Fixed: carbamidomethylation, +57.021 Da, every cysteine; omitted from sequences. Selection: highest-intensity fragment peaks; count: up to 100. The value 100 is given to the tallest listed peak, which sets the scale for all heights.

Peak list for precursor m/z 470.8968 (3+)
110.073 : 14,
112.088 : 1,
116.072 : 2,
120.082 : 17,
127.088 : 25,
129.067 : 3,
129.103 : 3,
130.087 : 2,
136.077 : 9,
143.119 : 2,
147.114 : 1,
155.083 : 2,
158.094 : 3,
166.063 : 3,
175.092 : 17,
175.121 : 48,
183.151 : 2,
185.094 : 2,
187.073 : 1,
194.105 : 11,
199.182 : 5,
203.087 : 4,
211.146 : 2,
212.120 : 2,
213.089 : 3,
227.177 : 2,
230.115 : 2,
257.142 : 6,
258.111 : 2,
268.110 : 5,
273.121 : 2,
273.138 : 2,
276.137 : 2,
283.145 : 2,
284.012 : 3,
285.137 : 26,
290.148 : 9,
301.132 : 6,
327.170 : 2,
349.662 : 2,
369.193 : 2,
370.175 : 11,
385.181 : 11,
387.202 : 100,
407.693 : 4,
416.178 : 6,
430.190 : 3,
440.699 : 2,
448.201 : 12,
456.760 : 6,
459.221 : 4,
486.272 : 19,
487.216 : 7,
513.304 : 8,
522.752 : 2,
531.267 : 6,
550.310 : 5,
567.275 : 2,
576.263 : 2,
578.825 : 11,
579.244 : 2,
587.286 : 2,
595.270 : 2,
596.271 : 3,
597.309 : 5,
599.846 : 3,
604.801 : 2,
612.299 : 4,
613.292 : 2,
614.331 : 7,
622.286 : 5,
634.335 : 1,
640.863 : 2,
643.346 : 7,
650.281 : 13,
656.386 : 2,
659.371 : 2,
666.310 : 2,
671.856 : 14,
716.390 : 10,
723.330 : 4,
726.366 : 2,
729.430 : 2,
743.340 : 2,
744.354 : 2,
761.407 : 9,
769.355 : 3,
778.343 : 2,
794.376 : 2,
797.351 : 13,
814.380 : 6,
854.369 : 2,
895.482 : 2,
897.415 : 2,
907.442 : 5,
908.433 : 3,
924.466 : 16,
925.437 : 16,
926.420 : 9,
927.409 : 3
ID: AMFHYFQVPDR (confidence 99%)
Mods: none; Chemical formula: C66H91N17O16S; Monoisotopic mass: 1409.6550 Da; Bond coverage: 9 of 10; Protein's organism: Homo sapiens; Measured neutral mass: 1409.669 Da; Residues the ladder does not order: A1-M2
Peak identities: y1 = 175.12; y2 = 290.15; y3 = 387.20; y3^2+ = 194.11; y4 = 486.27; y5 = 614.33; y6 = 761.41; y7 = 924.47; y8^2+ = 531.27; y9^2+ = 604.80; b2 = 203.09; b4 = 487.22; b5 = 650.28; b6 = 797.35; y1-17 = 158.09; y2-17 = 273.12; y3-18 = 369.19; y3-17 = 370.18; y5-17 = 597.31; y7-17 = 907.44; y8-17^2+ = 522.75; a2 = 175.09; a4 = 459.22; a5 = 622.29; a6 = 769.36; int. PD-28 = 185.09; int. PD = 213.09; int. FH-28 = 257.14; int. HY-28 = 273.14; int. FQ = 276.14; int. FH = 285.14; int. HY = 301.13; int. MFH = 416.18; int. FHY = 448.20; int. HYFQ = 576.26; int. MFHY = 579.24; int. FHYF = 595.27; H immonium = 110.07; R-17 immonium = 112.09; F immonium = 120.08; Y immonium = 136.08

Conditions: The biological source of the sample is Homo sapiens. Fragmented using HCD.